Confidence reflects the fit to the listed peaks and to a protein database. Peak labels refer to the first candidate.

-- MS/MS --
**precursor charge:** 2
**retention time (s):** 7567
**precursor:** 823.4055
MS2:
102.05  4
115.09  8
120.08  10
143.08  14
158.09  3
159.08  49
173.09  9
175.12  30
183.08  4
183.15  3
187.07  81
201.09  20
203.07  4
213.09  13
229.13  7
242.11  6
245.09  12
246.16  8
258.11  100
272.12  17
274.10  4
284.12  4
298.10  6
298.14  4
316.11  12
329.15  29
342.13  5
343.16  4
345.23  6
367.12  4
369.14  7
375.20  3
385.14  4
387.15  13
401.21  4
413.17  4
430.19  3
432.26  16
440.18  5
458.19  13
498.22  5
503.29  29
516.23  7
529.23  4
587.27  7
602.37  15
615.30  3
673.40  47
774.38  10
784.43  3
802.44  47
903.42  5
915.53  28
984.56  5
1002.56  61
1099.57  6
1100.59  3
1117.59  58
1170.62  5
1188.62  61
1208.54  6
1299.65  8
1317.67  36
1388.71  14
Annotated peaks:
mz,ion
175.12,y(1)
246.16,y(2)
345.23,y(3)
432.26,y(4)
503.29,y(5)
673.40,y(7)
802.44,y(8)
915.53,y(9)
1002.56,y(10)
1117.59,y(11)
1188.62,y(12)
1317.67,y(13)
1388.71,y(14)
187.07,b(2)
258.11,b(3)
329.15,b(4)
458.19,b(5)
529.23,b(6)
158.09,y(1)-17
229.13,y(2)-17
784.43,y(8)-18
984.56,y(10)-18
1099.57,y(11)-18
1170.62,y(12)-18
1299.65,y(13)-18
440.18,b(5)-18
159.08,a(2)
430.19,a(5)
115.09,int. AA-28
143.08,int. AA
173.09,int. AE-28
183.08,int. AE-18
201.09,int. AE
203.07,int. DS
272.12,int. AAE
274.10,int. ADS
298.10,int. EAD-18
316.11,int. EAD
343.16,int. AAAE
387.15,int. AEAD
401.21,int. SLEA
102.05,immonium E
Peptide: DAAAEADSLEAVASVAR
Reliability: high, 99%
Mods: none
Calculated mass: 1644.7955 Da
Mass error: +0.6 ppm
Share of listed intensity explained: 86%
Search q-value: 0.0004
Residues whose order the peaks leave open: D1-A2, A11-V12

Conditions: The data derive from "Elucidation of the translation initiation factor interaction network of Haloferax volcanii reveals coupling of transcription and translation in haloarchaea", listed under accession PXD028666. The sample analysed here came from Haloferax volcanii. Recorded for this sample: material: cytoplasmic extract, nickel affinity eluate; extract: His6-tag co-affinity isolation, tryptic digest. Protease used: trypsin. Mass spectrometer LTQ Orbitrap Velos, fragmentation HCD.